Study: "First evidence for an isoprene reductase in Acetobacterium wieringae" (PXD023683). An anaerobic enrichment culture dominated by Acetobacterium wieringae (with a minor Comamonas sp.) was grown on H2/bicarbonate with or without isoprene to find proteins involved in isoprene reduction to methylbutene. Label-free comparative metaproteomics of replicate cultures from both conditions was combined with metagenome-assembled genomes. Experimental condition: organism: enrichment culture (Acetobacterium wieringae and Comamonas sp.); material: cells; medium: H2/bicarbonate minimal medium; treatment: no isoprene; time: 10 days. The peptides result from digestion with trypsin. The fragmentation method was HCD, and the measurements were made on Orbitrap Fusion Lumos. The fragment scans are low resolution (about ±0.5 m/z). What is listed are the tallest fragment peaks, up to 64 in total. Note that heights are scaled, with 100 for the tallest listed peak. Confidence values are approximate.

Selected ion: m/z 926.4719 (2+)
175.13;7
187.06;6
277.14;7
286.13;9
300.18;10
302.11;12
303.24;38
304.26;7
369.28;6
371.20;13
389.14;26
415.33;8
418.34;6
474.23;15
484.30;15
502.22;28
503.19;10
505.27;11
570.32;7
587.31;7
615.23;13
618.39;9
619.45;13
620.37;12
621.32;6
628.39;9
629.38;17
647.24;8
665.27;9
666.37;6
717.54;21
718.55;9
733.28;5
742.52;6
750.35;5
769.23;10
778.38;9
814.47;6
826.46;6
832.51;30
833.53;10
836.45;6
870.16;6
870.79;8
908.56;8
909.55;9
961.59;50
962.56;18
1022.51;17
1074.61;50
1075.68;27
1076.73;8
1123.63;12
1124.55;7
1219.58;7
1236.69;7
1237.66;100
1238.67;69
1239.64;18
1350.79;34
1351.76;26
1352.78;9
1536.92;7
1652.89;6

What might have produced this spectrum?
ISDGEIYIEDVLSDKR - confident, 99%

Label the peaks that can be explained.
175.13 [y1], 286.13 [y2-NH3], 303.24 [y2], 418.34 [y3], 474.23 [a5], 484.30 [b5-H2O], 502.22 [b5], 503.19 [b5 13C], 505.27 [y4], 587.31 [a6], 615.23 [b6], 618.39 [y5], 619.45 [y10++], 717.54 [y6], 718.55 [y6 13C], 750.35 [a7], 769.23 [y13++], 778.38 [b7], 814.47 [y7-H2O], 826.46 [y14++], 832.51 [y7], 833.53 [y7 13C], 870.16 [y15++], 961.59 [y8], 962.56 [y8 13C], 1074.61 [y9], 1075.68 [y9 13C], 1219.58 [y10-H2O], 1237.66 [y10], 1238.67 [y10 13C], 1350.79 [y11], 1351.76 [y11 13C], 1536.92 [y13]

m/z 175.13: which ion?
Ion: y1. m/z: 175.13. Corresponds to the last residue (R), charge 1+.

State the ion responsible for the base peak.
The annotation at m/z 1237.66 is y10, which stands for the last 10 residues (YIEDVLSDKR), charge 1+.

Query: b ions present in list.
b5, b6 and b7.

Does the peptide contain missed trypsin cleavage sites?
It contains 1, located after K15.